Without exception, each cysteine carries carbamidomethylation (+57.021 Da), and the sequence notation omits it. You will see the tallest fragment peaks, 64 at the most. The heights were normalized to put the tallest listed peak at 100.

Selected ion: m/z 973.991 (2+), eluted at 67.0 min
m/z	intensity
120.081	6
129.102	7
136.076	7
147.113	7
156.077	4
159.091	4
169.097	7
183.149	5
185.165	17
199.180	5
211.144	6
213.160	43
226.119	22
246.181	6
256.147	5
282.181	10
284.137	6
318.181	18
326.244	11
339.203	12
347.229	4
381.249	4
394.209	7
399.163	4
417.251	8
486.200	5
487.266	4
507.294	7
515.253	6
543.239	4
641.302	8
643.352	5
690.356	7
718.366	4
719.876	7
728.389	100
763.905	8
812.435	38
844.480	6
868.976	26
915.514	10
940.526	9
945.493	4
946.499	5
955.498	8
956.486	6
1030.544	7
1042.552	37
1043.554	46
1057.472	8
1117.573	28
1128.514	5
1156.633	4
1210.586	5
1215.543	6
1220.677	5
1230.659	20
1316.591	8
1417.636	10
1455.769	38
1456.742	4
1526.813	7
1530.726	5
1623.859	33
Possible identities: {"GFIVLTTSAGIMDHEEAR": "probable, 90%"}
Molecular formula: C84H135N23O28S
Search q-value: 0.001
From protein: Small ribosomal subunit protein uS8 (RPS15A, P62244)
Species: Homo sapiens
Order not fixed by the main ion series: G1-I3, G10-D13, H14-R18
Matched peaks: 120.081 imm(F), 318.181 b3, 417.251 b4, 641.302 y5, 1057.472 y9, 1128.514 y10, 1215.543 y11, 1316.591 y12, 1417.636 y13, 1530.726 y14

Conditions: Source organism: Homo sapiens. The protein sample was treated with trypsin for digestion. Spectra were acquired by HCD fragmentation; the instrument was Q Exactive HF.